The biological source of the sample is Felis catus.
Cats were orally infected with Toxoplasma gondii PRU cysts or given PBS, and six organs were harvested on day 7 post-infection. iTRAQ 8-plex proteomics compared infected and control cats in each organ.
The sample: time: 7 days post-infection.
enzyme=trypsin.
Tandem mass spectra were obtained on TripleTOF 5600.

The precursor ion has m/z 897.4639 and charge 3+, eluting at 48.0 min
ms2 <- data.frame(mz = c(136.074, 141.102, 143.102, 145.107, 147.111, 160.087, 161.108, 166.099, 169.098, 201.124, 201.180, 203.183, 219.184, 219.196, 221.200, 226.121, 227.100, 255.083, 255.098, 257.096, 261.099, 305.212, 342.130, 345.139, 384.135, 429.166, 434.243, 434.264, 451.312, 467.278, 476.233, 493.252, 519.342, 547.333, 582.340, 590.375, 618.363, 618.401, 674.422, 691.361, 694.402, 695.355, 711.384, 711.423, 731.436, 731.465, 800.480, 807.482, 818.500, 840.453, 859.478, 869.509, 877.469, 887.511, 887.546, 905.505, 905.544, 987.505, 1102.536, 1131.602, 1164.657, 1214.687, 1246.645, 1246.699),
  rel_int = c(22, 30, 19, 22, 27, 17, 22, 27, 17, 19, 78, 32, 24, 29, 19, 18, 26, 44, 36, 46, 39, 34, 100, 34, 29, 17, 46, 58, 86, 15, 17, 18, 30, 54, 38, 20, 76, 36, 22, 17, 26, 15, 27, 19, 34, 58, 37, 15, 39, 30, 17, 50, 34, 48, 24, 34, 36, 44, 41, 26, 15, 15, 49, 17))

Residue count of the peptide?
It contains 18 residues.

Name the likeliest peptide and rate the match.
[iTRAQ8plex]-ELALSSPEDLTQDFEEMK[iTRAQ8plex] (prob. 0.99)

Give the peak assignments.
342.13 (internal PED) | 451.31 (y1) | 434.26 (b1) | 731.47 (b4) | 547.33 (b2) | 1246.65 (b9) | 887.51 (b6-H2O) | 987.51 (y5) | 1102.54 (y6) | 818.50 (b5) | 800.48 (b5-H2O) | 345.14 (internal TQD) | 305.21 (cleaved tag) | 840.45 (y4) | 519.34 (a2) | 1131.60 (b8) | 590.38 (a3)

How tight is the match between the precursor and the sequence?
Theory gives m/z 897.4612; the error is then +3.0 ppm.

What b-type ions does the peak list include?
b1, b2, b4, b5, b8 and b9.

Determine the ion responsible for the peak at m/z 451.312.
That peak, m/z 451.312, is y1: the last residue (K), charge 1+.